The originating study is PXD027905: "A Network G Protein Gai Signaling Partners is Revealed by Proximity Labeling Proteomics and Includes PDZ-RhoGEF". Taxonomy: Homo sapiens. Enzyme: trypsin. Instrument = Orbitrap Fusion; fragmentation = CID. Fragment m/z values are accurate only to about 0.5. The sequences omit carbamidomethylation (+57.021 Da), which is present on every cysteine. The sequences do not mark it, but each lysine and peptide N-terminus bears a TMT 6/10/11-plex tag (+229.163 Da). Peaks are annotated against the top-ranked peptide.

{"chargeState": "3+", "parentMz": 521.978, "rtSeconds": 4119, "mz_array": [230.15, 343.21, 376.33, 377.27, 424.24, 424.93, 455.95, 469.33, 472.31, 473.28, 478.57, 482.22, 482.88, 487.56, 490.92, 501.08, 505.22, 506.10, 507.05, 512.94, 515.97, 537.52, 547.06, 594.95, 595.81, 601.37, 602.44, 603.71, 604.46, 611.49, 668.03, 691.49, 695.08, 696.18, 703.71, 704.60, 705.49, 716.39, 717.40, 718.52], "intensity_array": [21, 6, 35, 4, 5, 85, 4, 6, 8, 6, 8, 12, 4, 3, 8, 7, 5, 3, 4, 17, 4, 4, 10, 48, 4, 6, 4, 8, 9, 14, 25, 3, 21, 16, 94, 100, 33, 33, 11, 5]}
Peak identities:
* 376.33 = y1
* 424.93 = y3^2+
* 482.22 = y4^2+
* 547.06 = y5^2+
* 611.49 = y6^2+
* 343.21 = b1
* 472.31 = b2
* 601.37 = b3
* 716.39 = b4
* 537.52 = b5^2+
* 594.95 = b6^2+
* 377.27 = y1 iso1
* 717.40 = b4 iso1
Peptide: LEEDKDK 0.99
Chemical formula: C60[13C]12H121N12[15N]3O22 | Calculated monoisotopic mass: 1562.9124 Da | Matched intensity: 39% | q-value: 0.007 | Protein: Ankycorbin (RAI14, Q9P0K7) | Protein's organism: Homo sapiens | Precursor neutral mass: 1562.912 Da | Residues the ladder does not order: none